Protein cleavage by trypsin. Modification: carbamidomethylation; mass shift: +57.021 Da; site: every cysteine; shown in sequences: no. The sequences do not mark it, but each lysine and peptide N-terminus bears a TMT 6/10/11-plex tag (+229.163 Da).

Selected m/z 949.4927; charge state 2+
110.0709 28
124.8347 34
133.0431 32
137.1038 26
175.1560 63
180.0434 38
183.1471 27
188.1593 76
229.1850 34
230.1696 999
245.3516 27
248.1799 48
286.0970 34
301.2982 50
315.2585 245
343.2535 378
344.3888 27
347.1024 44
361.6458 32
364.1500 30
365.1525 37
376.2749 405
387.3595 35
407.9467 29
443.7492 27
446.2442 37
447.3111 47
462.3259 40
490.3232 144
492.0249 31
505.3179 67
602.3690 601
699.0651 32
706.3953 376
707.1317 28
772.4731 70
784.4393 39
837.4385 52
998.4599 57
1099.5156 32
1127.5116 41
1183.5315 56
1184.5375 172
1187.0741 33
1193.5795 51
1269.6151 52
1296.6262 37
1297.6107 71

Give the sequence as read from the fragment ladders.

Converting the precursor at m/z 949.4927 (2+) to neutral mass gives 1896.971 Da.

The y series goes from the C-terminus, and its starting value is water plus a proton (19.018):
y1 376.2749: +357.2571 = K(+229.16)
y2 505.3179: +129.0430 = E
y3 602.3690: +97.0511 = P
y5 772.4731: +170.1041 = perhaps A + V, or G + L/I (order unknown)
From the final y ion to the whole peptide (MH+): 1125.51 = a gap that this step does not resolve

Starting from a proton (1.007), the b series reads from the N-terminus:
b1 343.2535: +342.2462 = L/I with the terminal +229.16
b2 490.3232: +147.0697 = F
b4 706.3953: +216.0721 = perhaps D + T, or E + S (order unknown)
b5 837.4385: +131.0432 = M
b 1183.5315: +346.0930 = perhaps C(+57.02) + W (order unknown)
b 1296.6262: +113.0947 = L/I
Final b -> MH+ less water: 583.34 = a gap that this step does not resolve

Between the cleavages of b 837.4385 and y 772.4731, by the precursor mass: 289.07 = perhaps C(+57.02) + E (order unknown)
Between the cleavages of b 1183.5315 and y 772.4731, by the precursor mass: 57.02 = G

Combined: LF[216.0721]M[289.07]GLPEK. These steps give only the mass of each gap. L stands for leucine or isoleucine, which have the same mass.

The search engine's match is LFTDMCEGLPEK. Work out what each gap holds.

216.0721: TD, 216.075 by calculation
289.07: C[Carbamidomethyl]E, 289.073 by calculation
Peptide mass: 1896.973 Da (calculated).

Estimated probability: 0.99
Identified fragments:
mz,ion
133.0431,immonium C(cam)
230.1696,intact tag
315.2585,a1
343.2535,b1
347.1024,internal CEG
364.1500,internal FTD
376.2749,y1
462.3259,a2
490.3232,b2
505.3179,y2
602.3690,y3
706.3953,b4
772.4731,y5
837.4385,b5
1183.5315,b8
1296.6262,b9